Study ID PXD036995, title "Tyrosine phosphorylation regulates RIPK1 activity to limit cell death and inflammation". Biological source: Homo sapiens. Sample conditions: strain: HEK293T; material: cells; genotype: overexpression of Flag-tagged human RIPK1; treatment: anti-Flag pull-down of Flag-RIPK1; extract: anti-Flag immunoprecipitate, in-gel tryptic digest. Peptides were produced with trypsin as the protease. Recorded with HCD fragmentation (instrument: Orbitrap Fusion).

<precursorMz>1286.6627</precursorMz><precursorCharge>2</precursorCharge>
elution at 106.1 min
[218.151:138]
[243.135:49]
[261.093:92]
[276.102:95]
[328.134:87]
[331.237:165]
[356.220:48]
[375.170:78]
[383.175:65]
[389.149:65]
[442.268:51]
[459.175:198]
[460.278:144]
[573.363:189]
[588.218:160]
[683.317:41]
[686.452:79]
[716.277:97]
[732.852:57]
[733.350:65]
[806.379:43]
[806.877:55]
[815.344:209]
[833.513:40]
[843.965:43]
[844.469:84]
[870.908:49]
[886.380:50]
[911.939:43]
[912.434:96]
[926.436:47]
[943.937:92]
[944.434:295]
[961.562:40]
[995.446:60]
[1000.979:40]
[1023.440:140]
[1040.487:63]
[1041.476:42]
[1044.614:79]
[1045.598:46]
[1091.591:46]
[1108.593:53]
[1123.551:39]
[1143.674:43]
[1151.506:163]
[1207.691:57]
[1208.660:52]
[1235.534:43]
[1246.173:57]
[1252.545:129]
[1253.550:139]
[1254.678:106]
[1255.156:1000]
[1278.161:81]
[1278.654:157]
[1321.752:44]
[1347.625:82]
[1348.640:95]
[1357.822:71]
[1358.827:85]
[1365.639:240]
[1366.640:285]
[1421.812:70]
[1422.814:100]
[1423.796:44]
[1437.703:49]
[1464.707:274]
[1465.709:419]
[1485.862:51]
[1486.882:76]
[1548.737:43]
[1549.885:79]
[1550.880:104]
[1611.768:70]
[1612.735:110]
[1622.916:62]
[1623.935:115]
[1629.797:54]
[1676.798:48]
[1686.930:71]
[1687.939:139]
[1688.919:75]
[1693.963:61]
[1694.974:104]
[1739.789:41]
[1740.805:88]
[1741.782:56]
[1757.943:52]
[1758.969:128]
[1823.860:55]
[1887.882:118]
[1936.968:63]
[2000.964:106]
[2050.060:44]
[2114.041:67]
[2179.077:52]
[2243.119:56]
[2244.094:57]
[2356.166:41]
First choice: C[+39.9949]ALMEQVAHQTIVM[+15.9949]QFILELAK [likely, 70%]; alternatively none of these [long shot, 30%]
Neutral mass: 2571.311 Da
Interpreted peaks:
mz,ion
218.151,y2
328.134,b3
331.237,y3
356.220,int(ILE)
375.170,int(VM[+15.9949]Q)
389.149,int(MEQ)
442.268,y4-H2O
459.175,b4
460.278,y4
573.363,y5
588.218,b5
683.317,b12^2
686.452,y6
716.277,b6
732.852,b13^2
733.350,b13^2 13C
806.379,b14^2
806.877,b14^2 13C
815.344,b7
833.513,y7
843.965,y14^2
844.469,y14^2 13C
886.380,b8
943.937,b16^2
961.562,y8
995.446,a9
1023.440,b9
1044.614,y9-CH4SO
1091.591,y9-NH3
1108.593,y9
1143.674,y10-CH4SO
1151.506,b10
1207.691,y10
1235.534,b11-NH3
1252.545,b11
1253.550,b11 13C
1278.161,p-NH3^2
1278.654,p-NH3^2 13C
1347.625,b12-H2O
1348.640,b12-H2O 13C
1357.822,y12-CH4SO
1358.827,y12-CH4SO 13C
1365.639,b12
1366.640,b12 13C
1421.812,y12
1422.814,y12 13C
1464.707,b13
1465.709,b13 13C
1549.885,y13
1550.880,y13 13C
1686.930,y14
1687.939,y14 13C
1693.963,y15-CH4SO
1694.974,y15-CH4SO 13C
1739.789,b15
1757.943,y15